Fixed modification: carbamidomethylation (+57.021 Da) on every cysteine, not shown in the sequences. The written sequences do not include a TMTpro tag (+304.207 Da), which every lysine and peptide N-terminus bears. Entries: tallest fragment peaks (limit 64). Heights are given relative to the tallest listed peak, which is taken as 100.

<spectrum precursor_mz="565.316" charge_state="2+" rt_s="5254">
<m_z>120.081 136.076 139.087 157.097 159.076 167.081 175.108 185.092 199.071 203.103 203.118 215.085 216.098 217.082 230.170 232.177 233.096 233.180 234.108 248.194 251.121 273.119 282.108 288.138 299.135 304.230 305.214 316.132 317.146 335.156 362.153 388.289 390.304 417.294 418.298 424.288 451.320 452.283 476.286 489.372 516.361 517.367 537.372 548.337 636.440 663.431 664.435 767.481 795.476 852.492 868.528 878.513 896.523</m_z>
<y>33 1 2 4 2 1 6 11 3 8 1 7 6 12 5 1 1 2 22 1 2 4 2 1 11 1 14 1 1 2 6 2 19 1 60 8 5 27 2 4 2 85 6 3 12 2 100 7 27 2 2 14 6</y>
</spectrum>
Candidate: IVFMTTN (confidence 85%) / LVFMTTN (confidence 10%)
I/L variants: identical fragment masses.
Formula: C45[13C]7H85N9[15N]2O14S; Matched intensity: 80%; Neutral mass: 1128.617 Da; Cleavage: one end was not made by the enzyme
Peak labels (top candidate):
120.081,immonium F
175.108,int TT-CO
185.092,int TT-H2O
203.103,int TT
215.085,int MT-H2O
216.098,y2-H2O
217.082,y2-NH3
233.096,int MT
234.108,y2
305.214,tag ion
317.146,y3-H2O
335.156,y3
390.304,a1
418.298,b1
489.372,a2
517.367,b2
636.440,a3
664.435,b3
767.481,a4
795.476,b4
868.528,a5
878.513,b5-H2O
896.523,b5

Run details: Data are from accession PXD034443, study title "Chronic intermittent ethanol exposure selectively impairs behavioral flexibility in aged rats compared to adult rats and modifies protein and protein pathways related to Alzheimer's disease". Sample species: Rattus norvegicus. Sample details: material: hippocampus; time: young adult (8 weeks old at start); tmt mix: ethanol gavage and water gavage rats; fraction: 16. For digestion, trypsin was used. Instrument | Q Exactive HF.